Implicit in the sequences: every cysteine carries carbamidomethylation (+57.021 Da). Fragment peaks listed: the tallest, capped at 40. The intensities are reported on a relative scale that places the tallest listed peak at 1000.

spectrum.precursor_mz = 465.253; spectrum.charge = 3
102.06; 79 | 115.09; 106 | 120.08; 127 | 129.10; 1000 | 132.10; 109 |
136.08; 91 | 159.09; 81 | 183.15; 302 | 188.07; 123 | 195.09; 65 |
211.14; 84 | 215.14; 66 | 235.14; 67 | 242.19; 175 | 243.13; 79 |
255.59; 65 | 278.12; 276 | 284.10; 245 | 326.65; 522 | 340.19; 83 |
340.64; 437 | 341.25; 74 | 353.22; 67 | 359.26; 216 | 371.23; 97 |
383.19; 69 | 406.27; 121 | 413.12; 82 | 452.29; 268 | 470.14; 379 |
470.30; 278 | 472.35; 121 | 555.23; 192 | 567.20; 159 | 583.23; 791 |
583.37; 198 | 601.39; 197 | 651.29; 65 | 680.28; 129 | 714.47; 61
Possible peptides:
- DCHGLPIEIKVL (confident, 99%)
Elemental formula: C62H104N16O18S
Theoretical neutral mass: 1392.7435 Da
Intensity explained: 45%
Backbone bonds with an ion: 8 of 11
Protein match: Isoleucine--tRNA ligase, mitochondrial (IARS2, Q9NSE4)
Protein positions: 154-165
Taxon: Homo sapiens
Order not shown by the fragments: D1-H3, K10-V11
Annotation: y1 = 132.10; y3 = 359.26; y4 = 472.35; y5 = 601.39; y6 = 714.47; y7++ = 406.27; b3 = 413.12; b4 = 470.14; b5 = 583.23; b6 = 680.28; b6++ = 340.64; y3-H2O = 341.25; a5 = 555.23; internal-PIE = 340.19; internal-EIK-H2O = 353.22; internal-EIK = 371.23; internal-EIKV = 470.30; imm. E = 102.06

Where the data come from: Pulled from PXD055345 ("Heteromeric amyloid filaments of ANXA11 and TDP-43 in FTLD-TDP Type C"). In terms of species, the sample is from Homo sapiens. Experimental condition: material: prefrontal cortex, sarkosyl-insoluble filament extract; clinical group: FTLD-TDP type C; extract: sarkosyl-insoluble, chymotrypsin digest; fraction: 4. Digested with chymotrypsin. Measured on Q Exactive Plus (HCD).